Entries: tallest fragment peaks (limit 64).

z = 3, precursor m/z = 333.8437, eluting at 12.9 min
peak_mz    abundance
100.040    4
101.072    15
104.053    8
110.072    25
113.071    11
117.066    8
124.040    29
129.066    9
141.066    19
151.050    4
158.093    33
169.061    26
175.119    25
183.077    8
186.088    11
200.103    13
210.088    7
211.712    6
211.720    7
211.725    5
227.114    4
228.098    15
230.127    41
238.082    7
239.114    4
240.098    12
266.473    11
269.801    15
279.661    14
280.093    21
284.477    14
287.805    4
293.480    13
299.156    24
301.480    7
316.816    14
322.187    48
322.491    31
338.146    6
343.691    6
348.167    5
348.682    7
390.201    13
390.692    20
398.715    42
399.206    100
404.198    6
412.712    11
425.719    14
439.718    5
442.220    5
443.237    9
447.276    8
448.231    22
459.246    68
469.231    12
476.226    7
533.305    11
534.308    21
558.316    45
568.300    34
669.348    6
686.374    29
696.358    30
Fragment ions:
m/z 175.119: y1
m/z 322.187: y2
m/z 459.246: y3
m/z 230.127: y3²⁺
m/z 558.316: y4
m/z 279.661: y4²⁺
m/z 686.374: y5
m/z 343.691: y5²⁺
m/z 443.237: y7²⁺
m/z 186.088: b2
m/z 442.220: y3-NH3
m/z 669.348: y5-NH3
m/z 399.206: y6-NH3²⁺
m/z 169.061: b2-NH3
m/z 404.198: b7-H2O²⁺
m/z 158.093: a2
m/z 200.103: AQ internal
m/z 101.072: imm Q
m/z 110.072: imm H
Best candidate: NAQQVHFR
Conf.: 0.99
Mods: none | Theoretical neutral mass: 998.5046 Da | Mass error: +4.7 ppm | Matched intensity: 47% | Protein match: Transcription factor E4F1 (E4F1, Q66K89) | Location: 532-539

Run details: In terms of species, the sample is from Homo sapiens. Conditions of this sample: strain: U2OS; material: cells; method: Q Exactive HF; fraction: F3. Proteolysis was carried out with trypsin. The data were collected using HCD fragmentation.